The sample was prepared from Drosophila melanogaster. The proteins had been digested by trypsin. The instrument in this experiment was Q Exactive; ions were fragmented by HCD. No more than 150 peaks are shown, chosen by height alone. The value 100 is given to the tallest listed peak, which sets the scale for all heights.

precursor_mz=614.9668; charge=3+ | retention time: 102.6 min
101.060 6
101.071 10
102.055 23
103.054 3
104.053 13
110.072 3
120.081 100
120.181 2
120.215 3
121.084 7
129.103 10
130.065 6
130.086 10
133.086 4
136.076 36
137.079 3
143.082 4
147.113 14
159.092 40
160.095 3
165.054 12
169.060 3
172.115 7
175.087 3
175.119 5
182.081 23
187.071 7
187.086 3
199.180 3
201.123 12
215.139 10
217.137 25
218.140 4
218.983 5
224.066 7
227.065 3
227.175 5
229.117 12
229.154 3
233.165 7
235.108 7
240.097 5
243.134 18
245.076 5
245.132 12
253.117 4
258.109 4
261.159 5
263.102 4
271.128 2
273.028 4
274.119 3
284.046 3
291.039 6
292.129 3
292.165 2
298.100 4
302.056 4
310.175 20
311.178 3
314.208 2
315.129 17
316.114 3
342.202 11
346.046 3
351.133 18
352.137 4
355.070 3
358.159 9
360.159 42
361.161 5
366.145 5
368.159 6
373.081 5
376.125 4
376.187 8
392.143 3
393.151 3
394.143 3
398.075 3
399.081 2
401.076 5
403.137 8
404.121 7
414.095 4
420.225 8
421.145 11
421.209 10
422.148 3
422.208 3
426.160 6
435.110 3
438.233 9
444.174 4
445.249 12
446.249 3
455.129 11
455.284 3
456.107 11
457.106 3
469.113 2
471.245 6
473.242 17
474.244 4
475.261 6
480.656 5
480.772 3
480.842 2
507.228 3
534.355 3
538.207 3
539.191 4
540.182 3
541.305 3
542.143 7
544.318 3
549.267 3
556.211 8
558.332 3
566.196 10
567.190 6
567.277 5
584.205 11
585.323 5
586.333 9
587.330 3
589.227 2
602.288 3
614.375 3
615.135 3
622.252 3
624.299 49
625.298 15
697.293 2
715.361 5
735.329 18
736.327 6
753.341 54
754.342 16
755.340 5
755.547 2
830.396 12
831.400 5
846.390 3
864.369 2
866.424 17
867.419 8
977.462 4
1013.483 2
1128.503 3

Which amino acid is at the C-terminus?
Lysine (K).

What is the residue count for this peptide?
The peptide has 15 residues.

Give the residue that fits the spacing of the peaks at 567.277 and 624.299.
Gap: 57.022 | Match: glycine (G) | Residue mass: 57.021

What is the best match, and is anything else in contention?
MLDILEDFLEGEQYK (confidence 0.99)

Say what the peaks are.
101.071 Q immonium, 102.055 E immonium, 104.053 M immonium, 120.081 F immonium, 121.084 F immonium isotope, 129.103 y1-H2O, 130.086 y1-NH3, 136.076 Y immonium, 137.079 Y immonium isotope, 147.113 y1, 169.060 int(EG-H2O), 187.071 int(EG), 199.180 int(IL-CO), 201.123 int(LD-CO), 215.139 int(LE-CO), 217.137 a2, 218.140 a2 isotope, 227.065 int(ED-H2O), 227.175 int(IL), 229.117 int(LD), 233.165 int(FL-CO), 235.108 int(DF-CO), 240.097 int(EQ-H2O), 243.134 int(LE), 245.076 int(ED), 245.132 b2, 258.109 int(EQ), 261.159 int(FL), 263.102 int(DF), 292.129 int(QY), 292.165 y2-H2O, 298.100 int(EGE-H2O), 310.175 y2, 311.178 y2 isotope, 315.129 int(GEQ), 316.114 int(EGE), 342.202 int(LDI), 358.159 int(LED), 360.159 b3, 361.161 b3 isotope, 376.187 int(DFL), 392.143 int(EDF), 420.225 y3-H2O, 421.209 y3-NH3, 438.233 y3, 444.174 int(EGEQ), 445.249 a4, 446.249 a4 isotope, 455.284 int(LDIL), 471.245 int(DILE), 473.242 b4, 474.244 b4 isotope, 549.267 y4-H2O, 567.277 y4, 624.299 y5, 625.298 y5 isotope, 735.329 y6-H2O, 736.327 y6-H2O isotope, 753.341 y6, 754.342 y6 isotope, 755.340 y6 2nd isotope, 830.396 b7, 831.400 b7 isotope, 866.424 y7, 977.462 b8

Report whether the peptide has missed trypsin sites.
There are none.

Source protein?
Chromodomain-helicase-DNA-binding protein Mi-2 homolog (Mi-2, O97159), residues 1080 to 1094; the same sequence is also encoded elsewhere (other genes: 1).